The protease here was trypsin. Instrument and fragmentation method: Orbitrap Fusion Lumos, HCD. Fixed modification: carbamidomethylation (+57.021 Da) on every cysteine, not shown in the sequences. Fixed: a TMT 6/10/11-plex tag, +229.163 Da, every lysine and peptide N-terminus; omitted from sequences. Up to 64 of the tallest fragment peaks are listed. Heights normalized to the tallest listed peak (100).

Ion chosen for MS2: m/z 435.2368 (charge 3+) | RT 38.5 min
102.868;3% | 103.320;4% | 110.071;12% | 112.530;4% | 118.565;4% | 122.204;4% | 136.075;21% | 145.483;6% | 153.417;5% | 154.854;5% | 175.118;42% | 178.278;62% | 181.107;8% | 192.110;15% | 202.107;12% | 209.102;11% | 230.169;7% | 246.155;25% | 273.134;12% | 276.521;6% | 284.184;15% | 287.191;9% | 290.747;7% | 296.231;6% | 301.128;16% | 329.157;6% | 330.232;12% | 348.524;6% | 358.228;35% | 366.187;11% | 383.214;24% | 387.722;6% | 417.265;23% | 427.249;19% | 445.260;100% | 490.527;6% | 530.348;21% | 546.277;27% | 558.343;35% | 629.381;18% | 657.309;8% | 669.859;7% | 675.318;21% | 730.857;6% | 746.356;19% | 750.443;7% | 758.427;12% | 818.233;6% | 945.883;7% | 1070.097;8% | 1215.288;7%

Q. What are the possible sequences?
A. GASLAEYHAR
Match probability: 0.99

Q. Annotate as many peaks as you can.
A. y1 (175.118); y2 (246.155); y3 (383.214); y3^2+ (192.110); y4 (546.277); y5 (675.318); y6 (746.356); b1 (287.191); b2 (358.228); b3 (445.260); b4 (558.343); b5 (629.381); b6 (758.427); y3-NH3 (366.187); y5-H2O (657.309); y5-H2O^2+ (329.157); b3-H2O (427.249); a2 (330.232); a3 (417.265); a4 (530.348); int. HA-CO (181.107); int. HA (209.102); int. YH-CO (273.134); int. YH (301.128); H immonium (110.071); Y immonium (136.075); whole tag (230.169)

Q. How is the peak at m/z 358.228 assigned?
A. The ion at m/z 358.228 is b2, corresponding to the first 2 residues (GA), charge 1+.

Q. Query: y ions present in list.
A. y1, y2, y3, y4, y5 and y6.